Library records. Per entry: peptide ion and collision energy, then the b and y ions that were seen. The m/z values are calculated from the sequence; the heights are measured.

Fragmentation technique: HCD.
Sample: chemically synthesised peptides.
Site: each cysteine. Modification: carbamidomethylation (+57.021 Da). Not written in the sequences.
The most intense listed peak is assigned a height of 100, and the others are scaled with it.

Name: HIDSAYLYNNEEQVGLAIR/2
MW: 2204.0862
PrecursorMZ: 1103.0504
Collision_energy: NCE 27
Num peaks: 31
175.119 26 y1
251.150 100 b2
288.203 10 y2
359.240 25 y3
366.177 33 b3
453.209 20 b4
524.246 45 b5
529.346 52 y5
628.414 13 y6
687.310 81 b6
756.473 19 y7
800.394 80 b7
885.515 22 y8
963.457 45 b8
1014.558 17 y9
1034.521 6 y18^2+
1077.500 20 b9
1128.601 23 y10
1191.543 7 b10
1242.644 61 y11
1320.585 9 b11
1405.707 99 y12
1449.628 6 b12
1518.791 59 y13
1577.687 7 b13
1676.755 14 b14
1681.854 42 y14
1752.891 9 y15
1839.924 23 y16
1846.861 7 b16
1954.950 65 y17

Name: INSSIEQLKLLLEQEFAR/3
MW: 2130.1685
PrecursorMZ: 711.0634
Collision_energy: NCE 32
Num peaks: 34
175.119 16 y1
228.134 62 b2
246.156 9 y2
315.166 12 b3
393.224 20 y3
402.198 6 b4
507.285 2 b9^2+
522.267 19 y4
563.827 3 b10^2+
620.369 1 b11^2+
623.861 13 y10^2+
644.325 2 b6
650.326 44 y5
680.403 8 y11^2+
744.433 10 y12^2+
772.384 7 b7
779.368 69 y6
808.954 31 y13^2+
865.496 23 y14^2+
885.468 5 b8
892.452 74 y7
909.012 29 y15^2+
943.517 8 b16^2+
952.528 100 y16^2+
1005.536 58 y8
1009.549 64 y17^2+
1013.563 10 b9
1118.620 56 y9
1126.647 10 b10
1239.731 2 b11
1246.715 34 y10
1359.799 15 y11
1487.858 7 y12
1616.901 6 y13

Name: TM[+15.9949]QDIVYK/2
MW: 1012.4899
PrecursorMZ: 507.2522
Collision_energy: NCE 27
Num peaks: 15
147.113 32 y1
249.090 49 b2
310.176 55 y2
377.149 6 b3
383.211 1 y6^2+
409.245 23 y3
456.728 45 y7^2+
492.176 12 b4
522.329 14 y4
605.260 10 b5
637.356 23 y5
704.328 8 b6
765.414 100 y6
867.392 2 b7
912.450 11 y7

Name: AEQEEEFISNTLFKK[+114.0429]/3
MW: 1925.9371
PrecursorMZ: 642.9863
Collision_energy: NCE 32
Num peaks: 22
201.087 46 b2
261.156 10 y1
325.205 1 y4^2+
329.146 17 b3
375.729 1 y5^2+
389.251 58 y2
458.188 10 b4
476.267 4 y7^2+
532.809 2 y8^2+
536.319 92 y3
587.231 10 b5
649.403 56 y4
716.273 27 b6
750.451 40 y5
863.342 30 b7
864.494 32 y6
951.526 100 y7
976.426 5 b8
1064.610 19 y8
1211.678 9 y9
1340.721 3 y10
1469.763 3 y11

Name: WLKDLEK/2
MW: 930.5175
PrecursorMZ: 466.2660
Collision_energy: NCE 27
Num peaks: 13
147.113 29 y1
276.155 6 y2
300.171 16 b2
316.684 3 y5^2+
373.226 4 y6^2+
389.239 22 y3
428.266 1 b3
504.266 30 y4
543.293 15 b4
632.361 100 y5
656.377 5 b5
745.445 66 y6
785.419 13 b6

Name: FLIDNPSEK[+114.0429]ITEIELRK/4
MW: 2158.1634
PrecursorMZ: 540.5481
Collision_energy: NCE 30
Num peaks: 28
147.113 7 y1
261.160 40 b2
273.174 1 y4^2+
303.214 4 y2
329.716 8 y5^2+
416.298 11 y3
444.761 10 y7^2+
489.271 3 b4
501.303 4 y8^2+
519.626 31 y12^3+
545.341 22 y4
557.641 10 y13^3+
595.983 7 y14^3+
603.314 9 b5
622.372 12 y9^2+
633.678 17 y15^3+
658.425 16 y5
671.372 7 y16^3+
671.693 4 b16^3+
686.893 16 y10^2+
730.409 19 y11^2+
778.936 100 y12^2+
787.467 13 y6
835.957 36 y13^2+
888.515 25 y7
893.471 64 y14^2+
950.013 3 y15^2+
1001.599 8 y8

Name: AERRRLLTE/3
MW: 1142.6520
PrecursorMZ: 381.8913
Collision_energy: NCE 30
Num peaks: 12
148.060 100 y1
201.087 7 b2
249.108 46 y2
257.148 5 b4^2+
335.199 18 b5^2+
357.188 4 b3
391.741 14 b6^2+
394.243 5 y6^2+
448.283 18 b7^2+
472.293 5 y7^2+
498.807 11 b8^2+
631.377 4 y5

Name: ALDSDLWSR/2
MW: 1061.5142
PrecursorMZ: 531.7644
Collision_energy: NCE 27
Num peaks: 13
175.119 2 y1
185.128 25 b2
262.151 6 y2
300.155 8 b3
387.187 1 b4
448.230 11 y3
496.246 3 y8^2+
502.214 3 b5
561.314 13 y4
676.341 10 y5
763.373 26 y6
878.400 100 y7
991.484 2 y8